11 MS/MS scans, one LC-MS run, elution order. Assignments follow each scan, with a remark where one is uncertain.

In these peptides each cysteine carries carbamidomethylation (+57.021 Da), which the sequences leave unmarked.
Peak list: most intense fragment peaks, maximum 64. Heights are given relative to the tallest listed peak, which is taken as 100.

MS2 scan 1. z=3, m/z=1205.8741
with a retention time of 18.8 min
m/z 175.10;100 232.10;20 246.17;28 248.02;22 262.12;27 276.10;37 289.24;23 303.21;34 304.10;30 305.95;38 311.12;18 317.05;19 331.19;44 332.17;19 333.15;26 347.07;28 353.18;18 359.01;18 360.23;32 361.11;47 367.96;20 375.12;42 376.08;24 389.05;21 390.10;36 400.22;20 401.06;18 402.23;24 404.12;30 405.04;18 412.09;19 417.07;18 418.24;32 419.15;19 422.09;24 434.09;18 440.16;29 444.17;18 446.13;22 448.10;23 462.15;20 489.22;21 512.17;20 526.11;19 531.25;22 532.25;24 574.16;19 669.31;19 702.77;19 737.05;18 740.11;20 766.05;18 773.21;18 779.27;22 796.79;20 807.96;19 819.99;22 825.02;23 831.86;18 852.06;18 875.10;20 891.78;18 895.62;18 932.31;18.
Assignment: no confident match
Neutral mass: 3614.600 Da

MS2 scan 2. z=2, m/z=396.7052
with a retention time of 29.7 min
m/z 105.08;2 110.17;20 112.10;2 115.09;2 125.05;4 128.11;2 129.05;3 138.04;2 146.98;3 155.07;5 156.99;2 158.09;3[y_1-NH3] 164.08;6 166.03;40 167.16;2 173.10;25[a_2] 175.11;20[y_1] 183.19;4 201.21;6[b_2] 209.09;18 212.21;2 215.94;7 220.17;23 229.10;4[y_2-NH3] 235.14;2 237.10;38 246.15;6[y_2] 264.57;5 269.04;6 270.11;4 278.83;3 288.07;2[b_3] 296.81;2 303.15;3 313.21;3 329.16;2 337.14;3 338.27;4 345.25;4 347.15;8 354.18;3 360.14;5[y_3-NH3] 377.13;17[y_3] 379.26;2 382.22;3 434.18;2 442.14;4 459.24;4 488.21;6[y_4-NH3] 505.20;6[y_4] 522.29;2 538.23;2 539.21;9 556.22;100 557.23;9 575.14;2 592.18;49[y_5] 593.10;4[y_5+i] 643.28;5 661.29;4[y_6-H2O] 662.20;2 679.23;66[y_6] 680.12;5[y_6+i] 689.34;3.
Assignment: LSSQMAR - confident
Share of listed intensity explained: 37%
Cleavages seen: 6 of 6
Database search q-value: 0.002
Neutral mass: 791.396 Da
Order not shown by the fragments: none

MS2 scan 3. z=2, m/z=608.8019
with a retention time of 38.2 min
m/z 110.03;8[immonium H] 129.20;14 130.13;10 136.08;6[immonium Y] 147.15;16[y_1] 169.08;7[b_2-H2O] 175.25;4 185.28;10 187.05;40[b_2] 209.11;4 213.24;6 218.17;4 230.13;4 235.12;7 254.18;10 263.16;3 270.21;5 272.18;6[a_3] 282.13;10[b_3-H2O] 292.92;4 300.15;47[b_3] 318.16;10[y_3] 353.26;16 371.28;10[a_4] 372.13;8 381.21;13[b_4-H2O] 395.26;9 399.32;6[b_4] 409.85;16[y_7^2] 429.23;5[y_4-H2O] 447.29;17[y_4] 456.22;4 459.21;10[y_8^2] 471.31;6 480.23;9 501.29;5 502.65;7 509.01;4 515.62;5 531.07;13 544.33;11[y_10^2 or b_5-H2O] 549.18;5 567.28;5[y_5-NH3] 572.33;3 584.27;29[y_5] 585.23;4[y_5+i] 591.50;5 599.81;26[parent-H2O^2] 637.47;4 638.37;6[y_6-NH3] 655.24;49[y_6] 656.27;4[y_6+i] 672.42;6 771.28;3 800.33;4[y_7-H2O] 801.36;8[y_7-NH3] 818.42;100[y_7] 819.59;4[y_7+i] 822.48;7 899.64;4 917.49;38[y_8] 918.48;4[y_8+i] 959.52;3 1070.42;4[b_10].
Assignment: EGLVYAHEGNK - confident
Share of listed intensity explained: 72%
Cleavages seen: 8 of 10
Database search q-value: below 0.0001
Neutral mass: 1215.589 Da
Order not shown by the fragments: E1-G2, G9-N10

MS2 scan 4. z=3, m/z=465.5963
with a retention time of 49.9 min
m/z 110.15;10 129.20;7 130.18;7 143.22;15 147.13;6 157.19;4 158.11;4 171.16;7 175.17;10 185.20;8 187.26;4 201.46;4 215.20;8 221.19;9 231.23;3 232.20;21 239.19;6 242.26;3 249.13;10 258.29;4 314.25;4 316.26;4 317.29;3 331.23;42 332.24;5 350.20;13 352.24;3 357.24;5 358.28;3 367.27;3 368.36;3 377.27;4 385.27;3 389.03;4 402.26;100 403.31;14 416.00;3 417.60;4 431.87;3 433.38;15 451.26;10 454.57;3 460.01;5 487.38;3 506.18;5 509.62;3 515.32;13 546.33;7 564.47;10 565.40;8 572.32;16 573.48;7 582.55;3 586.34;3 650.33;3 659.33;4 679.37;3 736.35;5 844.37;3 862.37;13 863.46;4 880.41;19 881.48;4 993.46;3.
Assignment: unidentified
Neutral mass: 1393.767 Da

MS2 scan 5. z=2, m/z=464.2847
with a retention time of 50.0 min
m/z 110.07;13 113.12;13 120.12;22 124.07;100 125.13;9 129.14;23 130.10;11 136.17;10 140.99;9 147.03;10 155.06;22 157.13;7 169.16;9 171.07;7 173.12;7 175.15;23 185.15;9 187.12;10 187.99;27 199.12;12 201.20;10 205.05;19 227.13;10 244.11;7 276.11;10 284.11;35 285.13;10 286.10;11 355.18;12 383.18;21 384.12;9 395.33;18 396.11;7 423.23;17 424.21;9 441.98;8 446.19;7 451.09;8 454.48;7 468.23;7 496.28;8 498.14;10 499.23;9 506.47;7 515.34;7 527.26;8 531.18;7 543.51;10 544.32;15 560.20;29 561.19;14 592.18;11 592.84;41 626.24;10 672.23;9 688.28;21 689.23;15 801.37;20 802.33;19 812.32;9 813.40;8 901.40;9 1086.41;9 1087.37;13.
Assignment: none found
Neutral mass: 926.555 Da

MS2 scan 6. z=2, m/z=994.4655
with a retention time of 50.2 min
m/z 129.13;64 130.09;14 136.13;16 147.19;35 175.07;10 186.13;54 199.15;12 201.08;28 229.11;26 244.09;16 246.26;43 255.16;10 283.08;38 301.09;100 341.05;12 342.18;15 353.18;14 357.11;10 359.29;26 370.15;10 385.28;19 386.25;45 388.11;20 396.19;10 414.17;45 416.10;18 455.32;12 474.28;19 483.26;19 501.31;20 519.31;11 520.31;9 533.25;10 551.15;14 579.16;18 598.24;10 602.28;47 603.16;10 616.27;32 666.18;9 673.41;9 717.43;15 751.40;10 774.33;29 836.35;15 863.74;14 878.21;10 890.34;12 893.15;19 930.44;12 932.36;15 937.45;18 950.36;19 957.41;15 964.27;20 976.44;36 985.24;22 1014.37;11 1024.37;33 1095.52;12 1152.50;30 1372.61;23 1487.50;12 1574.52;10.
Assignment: no reliable match
Neutral mass: 1986.916 Da

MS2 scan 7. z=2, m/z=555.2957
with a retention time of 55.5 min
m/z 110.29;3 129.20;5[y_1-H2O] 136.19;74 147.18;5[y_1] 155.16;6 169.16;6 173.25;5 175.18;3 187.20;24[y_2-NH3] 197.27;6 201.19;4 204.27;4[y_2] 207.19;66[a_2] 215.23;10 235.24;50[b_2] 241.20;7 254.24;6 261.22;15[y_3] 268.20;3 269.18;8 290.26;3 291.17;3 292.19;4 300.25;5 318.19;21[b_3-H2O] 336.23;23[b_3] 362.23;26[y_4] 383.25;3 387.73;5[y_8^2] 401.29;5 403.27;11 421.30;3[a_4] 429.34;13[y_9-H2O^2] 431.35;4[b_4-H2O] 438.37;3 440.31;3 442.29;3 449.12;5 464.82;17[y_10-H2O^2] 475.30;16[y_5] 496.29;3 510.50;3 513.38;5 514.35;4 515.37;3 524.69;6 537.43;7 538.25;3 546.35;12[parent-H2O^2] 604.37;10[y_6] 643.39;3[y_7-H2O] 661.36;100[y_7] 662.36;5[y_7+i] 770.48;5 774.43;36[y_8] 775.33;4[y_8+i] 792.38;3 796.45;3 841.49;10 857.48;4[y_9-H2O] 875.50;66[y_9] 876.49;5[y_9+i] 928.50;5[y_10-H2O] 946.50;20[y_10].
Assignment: YATLGEITGGK - confident
Share of listed intensity explained: 70%
Cleavages seen: 10 of 10
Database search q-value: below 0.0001
Neutral mass: 1108.577 Da
Order not shown by the fragments: none

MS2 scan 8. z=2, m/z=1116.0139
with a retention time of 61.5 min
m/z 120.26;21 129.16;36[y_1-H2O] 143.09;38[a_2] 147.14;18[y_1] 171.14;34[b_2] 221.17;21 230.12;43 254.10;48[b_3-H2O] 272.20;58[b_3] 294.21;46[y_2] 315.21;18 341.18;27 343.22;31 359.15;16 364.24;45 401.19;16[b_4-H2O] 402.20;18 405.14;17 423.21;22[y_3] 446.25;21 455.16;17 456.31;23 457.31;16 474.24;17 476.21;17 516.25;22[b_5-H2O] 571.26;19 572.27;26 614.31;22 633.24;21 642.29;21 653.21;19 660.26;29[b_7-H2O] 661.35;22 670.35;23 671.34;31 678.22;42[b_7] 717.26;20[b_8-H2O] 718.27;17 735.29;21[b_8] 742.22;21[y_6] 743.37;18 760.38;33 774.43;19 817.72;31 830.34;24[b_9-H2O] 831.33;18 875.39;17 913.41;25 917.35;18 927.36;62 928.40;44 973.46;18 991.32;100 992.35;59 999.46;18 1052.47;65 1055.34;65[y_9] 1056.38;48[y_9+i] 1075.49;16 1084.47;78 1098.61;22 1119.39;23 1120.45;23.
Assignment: GLTFDSGGISIKPSEGM[Oxidation]DEM[Oxidation]K - probable
Share of listed intensity explained: 32%
Cleavages seen: 9 of 20
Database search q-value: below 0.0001
Neutral mass: 2230.013 Da
Order not shown by the fragments: G1-L2, F4-G7, I9-K12, P13-E15, G16-D18

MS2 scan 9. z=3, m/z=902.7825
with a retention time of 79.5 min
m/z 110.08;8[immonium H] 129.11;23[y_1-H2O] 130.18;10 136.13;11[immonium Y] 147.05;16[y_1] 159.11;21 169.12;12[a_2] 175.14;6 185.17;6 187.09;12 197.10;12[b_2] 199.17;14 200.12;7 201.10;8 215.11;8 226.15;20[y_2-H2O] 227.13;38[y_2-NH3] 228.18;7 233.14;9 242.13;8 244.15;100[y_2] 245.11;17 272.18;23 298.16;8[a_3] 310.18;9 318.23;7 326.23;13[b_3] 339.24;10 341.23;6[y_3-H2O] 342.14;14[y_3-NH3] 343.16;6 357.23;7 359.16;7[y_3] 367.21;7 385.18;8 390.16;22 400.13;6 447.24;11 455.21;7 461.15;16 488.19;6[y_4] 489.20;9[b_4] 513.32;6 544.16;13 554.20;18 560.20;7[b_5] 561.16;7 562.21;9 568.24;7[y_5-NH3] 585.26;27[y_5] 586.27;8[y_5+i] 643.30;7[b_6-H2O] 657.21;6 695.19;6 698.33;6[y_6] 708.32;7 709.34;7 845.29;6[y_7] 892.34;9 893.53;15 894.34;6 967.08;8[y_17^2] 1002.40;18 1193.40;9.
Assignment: VPEYATITTYASQEHGLFLPEDPK - confident
Share of listed intensity explained: 49%
Cleavages seen: 12 of 23
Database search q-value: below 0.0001
Neutral mass: 2705.326 Da
Order not shown by the fragments: V1-P2, T6-I7, T8-L17

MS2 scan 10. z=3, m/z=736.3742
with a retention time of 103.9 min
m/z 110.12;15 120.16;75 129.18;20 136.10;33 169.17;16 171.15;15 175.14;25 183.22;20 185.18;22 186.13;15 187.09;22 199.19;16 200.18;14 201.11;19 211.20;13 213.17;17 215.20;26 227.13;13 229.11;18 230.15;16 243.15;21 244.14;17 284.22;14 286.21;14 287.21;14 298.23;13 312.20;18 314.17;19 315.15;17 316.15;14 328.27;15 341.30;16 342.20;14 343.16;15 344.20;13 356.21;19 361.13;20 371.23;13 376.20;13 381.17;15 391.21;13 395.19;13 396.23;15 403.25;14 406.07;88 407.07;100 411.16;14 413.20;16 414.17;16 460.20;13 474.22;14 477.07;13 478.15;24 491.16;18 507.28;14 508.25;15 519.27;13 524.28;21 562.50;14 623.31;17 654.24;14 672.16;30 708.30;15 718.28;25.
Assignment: no peptide assigned
Neutral mass: 2206.101 Da

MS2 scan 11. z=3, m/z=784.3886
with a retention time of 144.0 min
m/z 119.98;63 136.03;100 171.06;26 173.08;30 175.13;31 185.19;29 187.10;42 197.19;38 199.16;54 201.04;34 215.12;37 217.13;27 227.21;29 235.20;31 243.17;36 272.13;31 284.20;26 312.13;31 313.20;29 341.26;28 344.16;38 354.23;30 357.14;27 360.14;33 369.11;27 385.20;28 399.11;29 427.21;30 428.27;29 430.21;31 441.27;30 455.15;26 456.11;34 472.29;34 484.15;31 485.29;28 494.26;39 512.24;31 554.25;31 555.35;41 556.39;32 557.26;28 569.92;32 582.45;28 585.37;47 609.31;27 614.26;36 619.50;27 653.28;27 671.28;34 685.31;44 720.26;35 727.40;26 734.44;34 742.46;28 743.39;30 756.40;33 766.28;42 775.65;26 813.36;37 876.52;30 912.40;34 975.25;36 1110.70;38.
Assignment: unassigned
Neutral mass: 2350.144 Da

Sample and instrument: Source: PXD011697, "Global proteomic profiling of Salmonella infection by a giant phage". Organism of origin: Salmonella phage SPN3US. The sample: material: cells; medium: M9CA medium with glucose. The digestion used trypsin. Mass spectrometer used: Orbitrap Fusion Lumos. Low-resolution MS/MS; allow 0.5 m/z on fragment masses.